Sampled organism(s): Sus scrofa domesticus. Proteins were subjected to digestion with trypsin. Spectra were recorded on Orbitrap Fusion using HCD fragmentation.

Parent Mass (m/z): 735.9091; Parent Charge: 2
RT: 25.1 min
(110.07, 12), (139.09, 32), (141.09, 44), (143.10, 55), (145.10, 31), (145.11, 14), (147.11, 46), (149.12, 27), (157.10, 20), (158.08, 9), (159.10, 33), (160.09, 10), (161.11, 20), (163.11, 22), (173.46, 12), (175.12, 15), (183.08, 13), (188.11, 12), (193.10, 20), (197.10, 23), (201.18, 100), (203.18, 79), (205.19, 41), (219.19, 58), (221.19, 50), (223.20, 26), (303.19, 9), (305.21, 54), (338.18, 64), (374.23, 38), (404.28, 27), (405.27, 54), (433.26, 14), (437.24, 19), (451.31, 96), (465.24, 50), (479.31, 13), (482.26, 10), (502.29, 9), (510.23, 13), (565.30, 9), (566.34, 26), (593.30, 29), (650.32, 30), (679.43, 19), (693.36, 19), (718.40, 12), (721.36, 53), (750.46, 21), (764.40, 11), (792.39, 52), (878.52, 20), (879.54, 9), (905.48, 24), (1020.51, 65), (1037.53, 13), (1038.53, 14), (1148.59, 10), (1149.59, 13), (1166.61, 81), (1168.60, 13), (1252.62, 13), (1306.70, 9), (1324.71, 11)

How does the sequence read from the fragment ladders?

The precursor sits at m/z 735.9091 with charge 2+, so the neutral mass is 1469.804 Da.

The y ladder begins at 19.018 (water plus a proton) and is read from the C-terminus:
y1 451.31: +432.29 = K(+304.21)
y2 566.34: +115.03 = D
y3 679.43: +113.09 = L/I
y4 750.46: +71.03 = A
y? 878.52: +128.06 = perhaps Q, or A + G (order unknown)
Step from the final y ion to the whole peptide (MH+): 592.29 = perhaps C(+57.02) + Q, after taking off the terminal +304.21 (order unknown)

Beginning at a proton (1.007), read the b ions from the N-terminus:
b1 465.24: +464.23 = C(+57.02) with the terminal +304.21
b2 593.30: +128.06 = Q
b3 650.32: +57.02 = G
b4 721.36: +71.04 = A
b5 792.39: +71.03 = A
b6 905.48: +113.09 = L/I
b7 1020.51: +115.03 = D
From: last b ion; to: whole peptide (MH+ - H2O); difference: 432.29 = K(+304.21)

For the matched peptide, [iTRAQ8plex]-C[Carbamidomethyl]QGAALDK[iTRAQ8plex], the calculated mass is 1469.812 Da. Caveat: nothing in these steps tells L from I.

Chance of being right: 99%
Ions assigned: 451.31 (y1 +K[iTRAQ8plex]), 566.34 (y2 +D), 679.43 (y3 +L), 750.46 (y4 +A), 878.52 (y6 +GA), 465.24 (b1 +[iTRAQ8plex]-C[Carbamidomethyl]), 593.30 (b2 +Q), 650.32 (b3 +G), 721.36 (b4 +A), 792.39 (b5 +A), 905.48 (b6 +L), 1020.51 (b7 +D), 437.24 (a1), 565.30 (a2), 693.36 (a4), 764.40 (a5)